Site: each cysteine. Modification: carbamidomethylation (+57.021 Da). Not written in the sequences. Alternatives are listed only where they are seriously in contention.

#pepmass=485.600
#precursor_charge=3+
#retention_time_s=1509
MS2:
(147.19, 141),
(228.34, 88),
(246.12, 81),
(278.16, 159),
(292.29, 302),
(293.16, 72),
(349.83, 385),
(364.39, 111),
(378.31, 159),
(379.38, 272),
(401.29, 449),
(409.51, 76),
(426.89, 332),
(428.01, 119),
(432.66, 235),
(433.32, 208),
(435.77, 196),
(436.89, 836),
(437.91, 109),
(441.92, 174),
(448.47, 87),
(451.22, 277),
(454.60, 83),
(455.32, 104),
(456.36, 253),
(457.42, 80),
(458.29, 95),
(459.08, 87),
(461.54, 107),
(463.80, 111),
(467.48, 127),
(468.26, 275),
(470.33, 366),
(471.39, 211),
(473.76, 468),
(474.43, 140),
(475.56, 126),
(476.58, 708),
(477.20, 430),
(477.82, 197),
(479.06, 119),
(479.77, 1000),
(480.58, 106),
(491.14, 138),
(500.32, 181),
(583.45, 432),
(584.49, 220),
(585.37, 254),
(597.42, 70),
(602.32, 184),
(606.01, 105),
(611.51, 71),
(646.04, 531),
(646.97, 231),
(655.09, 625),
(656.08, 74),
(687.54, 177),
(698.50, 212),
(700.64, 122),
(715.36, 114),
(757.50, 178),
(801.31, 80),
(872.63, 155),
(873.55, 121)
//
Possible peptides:
1. AREIIDGDEPLVK - confident, 99%
PTMs: none
Monoisotopic mass: 1453.7777 Da
Explained intensity: 50%
Bond coverage: 8 of 12
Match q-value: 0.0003
Protein: DNA-directed RNA polymerase subunit omega (rpoZ, A0AAC9QUC9)
Location: 40-52
Identified fragments: 147.19 [y1+], 246.12 [y2+], 292.29 [b5++], 349.83 [b6++], 378.31 [b7++], 379.38 [y7++], 426.89 [b8-H2O++], 435.77 [b8++], 436.89 [y8++], 456.36 [y4+], 457.42 [y4+ M+1], 470.33 [b4+], 479.77 [precursor-H2O+++], 500.32 [b9++], 583.45 [b5+], 584.49 [b5+ M+1], 585.37 [y5+], 646.04 [b12-H2O++], 655.09 [b12++], 698.50 [b6+], 757.50 [y7+], 872.63 [y8+]

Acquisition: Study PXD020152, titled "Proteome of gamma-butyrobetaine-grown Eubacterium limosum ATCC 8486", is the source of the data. Derived from Eubacterium limosum. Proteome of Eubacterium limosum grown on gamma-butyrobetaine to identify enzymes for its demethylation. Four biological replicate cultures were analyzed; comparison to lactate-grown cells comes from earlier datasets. Protein digestion was performed with trypsin. Instrument | Orbitrap Fusion. Low-resolution MS/MS; allow 0.5 m/z on fragment masses.